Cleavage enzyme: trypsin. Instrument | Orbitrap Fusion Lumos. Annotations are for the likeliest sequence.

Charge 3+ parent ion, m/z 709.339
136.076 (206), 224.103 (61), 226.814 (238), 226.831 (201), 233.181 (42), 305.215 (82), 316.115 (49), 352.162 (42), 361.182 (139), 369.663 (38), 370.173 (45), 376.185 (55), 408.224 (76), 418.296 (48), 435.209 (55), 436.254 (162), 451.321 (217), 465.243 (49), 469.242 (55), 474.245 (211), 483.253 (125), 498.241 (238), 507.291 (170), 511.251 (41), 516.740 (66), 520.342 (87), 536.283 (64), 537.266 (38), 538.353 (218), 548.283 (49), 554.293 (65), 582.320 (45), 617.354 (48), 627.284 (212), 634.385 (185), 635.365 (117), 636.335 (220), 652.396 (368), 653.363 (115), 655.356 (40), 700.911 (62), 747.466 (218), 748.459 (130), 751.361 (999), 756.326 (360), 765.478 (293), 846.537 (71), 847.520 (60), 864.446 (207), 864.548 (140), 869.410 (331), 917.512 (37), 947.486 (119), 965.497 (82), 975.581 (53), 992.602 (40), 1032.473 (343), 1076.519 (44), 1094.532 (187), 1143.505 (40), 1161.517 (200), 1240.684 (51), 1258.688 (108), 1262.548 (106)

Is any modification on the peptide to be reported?
Yes - a TMTpro tag on the N-terminus.

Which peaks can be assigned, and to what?
361.182 is y(3), 498.241 is y(4), 627.284 is y(5), 756.326 is y(6), 869.410 is y(7), 435.209 is y(7)^2, 1032.473 is y(8), 516.740 is y(8)^2, 1161.517 is y(9), 436.254 is b(1), 507.291 is b(2), 636.335 is b(3), 751.361 is b(4), 864.446 is b(5), 965.497 is b(6), 1094.532 is b(7), 369.663 is y(6)-H2O^2, 1143.505 is y(9)-H2O, 947.486 is b(6)-H2O, 1076.519 is b(7)-H2O, 316.115 is internal-AED, 136.076 is immonium Y, 305.215 is intact tag

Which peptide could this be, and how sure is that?
1) (tmtpro)-MAEDLTEYLEEHGER, probability 0.99

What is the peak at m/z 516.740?
You are looking at y(8)^2 at m/z 516.740, which corresponds to the last 8 residues (YLEEHGER), charge 2+.